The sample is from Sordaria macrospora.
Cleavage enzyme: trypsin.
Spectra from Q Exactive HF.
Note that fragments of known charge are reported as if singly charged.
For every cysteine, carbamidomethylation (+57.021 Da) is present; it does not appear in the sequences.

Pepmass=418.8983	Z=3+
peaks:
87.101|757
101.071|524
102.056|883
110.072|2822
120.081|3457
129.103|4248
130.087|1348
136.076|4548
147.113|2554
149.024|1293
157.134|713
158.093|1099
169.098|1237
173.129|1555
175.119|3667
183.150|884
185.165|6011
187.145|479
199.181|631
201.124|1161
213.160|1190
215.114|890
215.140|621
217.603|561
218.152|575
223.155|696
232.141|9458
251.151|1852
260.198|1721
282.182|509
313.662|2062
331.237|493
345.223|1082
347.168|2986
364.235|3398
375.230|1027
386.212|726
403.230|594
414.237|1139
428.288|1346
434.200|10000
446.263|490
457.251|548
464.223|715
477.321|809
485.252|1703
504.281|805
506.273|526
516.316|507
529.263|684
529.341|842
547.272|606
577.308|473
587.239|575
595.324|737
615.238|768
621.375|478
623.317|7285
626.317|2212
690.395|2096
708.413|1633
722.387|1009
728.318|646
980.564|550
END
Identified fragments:
- H immonium, 110.072
- y1-NH3, 158.093
- y1, 175.119
- a2, 199.181
- y2-NH3, 215.114
- y4 2+, 217.603
- y2, 232.141
- y3, 347.168
- b3, 364.235
- y4, 434.200
- b4, 477.321
- b6, 621.375
- b7-H2O, 690.395
Possible identities:
* LLHLSGSISDGR - 0.99
Mods: none
Formula: C53H91N17O18
Matched intensity: 36%
Bond coverage: 7 of 11
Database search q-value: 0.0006
Protein's organism: Sordaria macrospora
Residues whose order the peaks leave open: L1-H3, S5-G6, S7-I8